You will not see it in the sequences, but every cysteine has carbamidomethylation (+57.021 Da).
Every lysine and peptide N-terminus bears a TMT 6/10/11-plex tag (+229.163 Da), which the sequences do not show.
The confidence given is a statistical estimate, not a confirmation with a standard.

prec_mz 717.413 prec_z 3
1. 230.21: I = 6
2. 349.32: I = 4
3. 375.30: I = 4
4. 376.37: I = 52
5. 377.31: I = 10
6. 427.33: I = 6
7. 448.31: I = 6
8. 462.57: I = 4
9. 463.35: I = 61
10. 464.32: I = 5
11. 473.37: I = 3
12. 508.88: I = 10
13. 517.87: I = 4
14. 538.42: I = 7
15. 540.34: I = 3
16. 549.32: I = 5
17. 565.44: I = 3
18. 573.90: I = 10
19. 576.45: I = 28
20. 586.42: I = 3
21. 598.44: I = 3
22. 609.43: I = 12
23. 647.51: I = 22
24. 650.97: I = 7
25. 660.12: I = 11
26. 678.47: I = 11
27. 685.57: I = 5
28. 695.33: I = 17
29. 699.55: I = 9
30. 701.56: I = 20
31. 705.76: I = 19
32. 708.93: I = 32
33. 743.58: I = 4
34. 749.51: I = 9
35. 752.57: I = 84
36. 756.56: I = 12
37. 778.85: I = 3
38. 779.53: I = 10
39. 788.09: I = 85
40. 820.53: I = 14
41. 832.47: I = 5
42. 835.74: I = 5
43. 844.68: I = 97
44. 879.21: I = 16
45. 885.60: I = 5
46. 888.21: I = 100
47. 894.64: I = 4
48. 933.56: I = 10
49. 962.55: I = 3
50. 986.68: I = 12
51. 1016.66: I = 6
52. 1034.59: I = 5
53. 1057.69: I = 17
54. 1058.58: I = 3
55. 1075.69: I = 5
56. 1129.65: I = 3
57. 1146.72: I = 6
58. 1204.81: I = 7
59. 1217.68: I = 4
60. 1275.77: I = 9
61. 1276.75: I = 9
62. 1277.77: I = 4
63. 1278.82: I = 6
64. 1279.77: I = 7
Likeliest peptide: NDYLLNLAATNAAISK
P(correct): 0.99
Competing matches: none in contention
Mods: only the fixed ones
Theoretical neutral mass: 2149.2149 Da
Backbone bonds with an ion: 8 of 15
From protein: SLIT-ROBO Rho GTPase-activating protein 3 (SRGAP3, O43295)
Protein positions: 241-256
Taxon: Homo sapiens
Precursor neutral mass: 2149.217 Da
Stretches of unproven order: N1-N6, L7-A8, N11-A12
Peak identities:
- y1, 376.37
- y2, 463.35
- y3, 576.45
- y4, 647.51
- y6, 832.47
- y7, 933.56
- b6, 962.55
- b8, 1146.72
- b8++, 573.90
- b9, 1217.68
- b9++, 609.43
- b10++, 660.12
- b12++, 752.57
- b13++, 788.09
- b14++, 844.68
- b15++, 888.21
- y5-NH3, 701.56
- y8-H2O, 986.68
- y12-H2O++, 699.55
- b8-NH3, 1129.65
- b10-H2O++, 650.97
- b12-H2O++, 743.58
- b15-H2O++, 879.21
- a5, 820.53
- y9-H2O or b7-H2O, 1057.69
- y1 M+1, 377.31
- y2 M+1, 464.32

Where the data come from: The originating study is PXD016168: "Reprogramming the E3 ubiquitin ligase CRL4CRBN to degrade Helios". Material from Homo sapiens was analysed. Sample details: run type: fraction series; strain: Jurkat; material: cells; health: T-cell acute lymphoblastic leukemia cell line; time: 4 hours; tmt channels: vehicle (DMSO) x3, ALV1 1 µM, ALV2 1 µM; fraction: 10. Proteolysis: trypsin. The measurements used Orbitrap Fusion Lumos as the mass spectrometer and CID for fragmentation. Expect fragment mass errors of up to 0.5 m/z.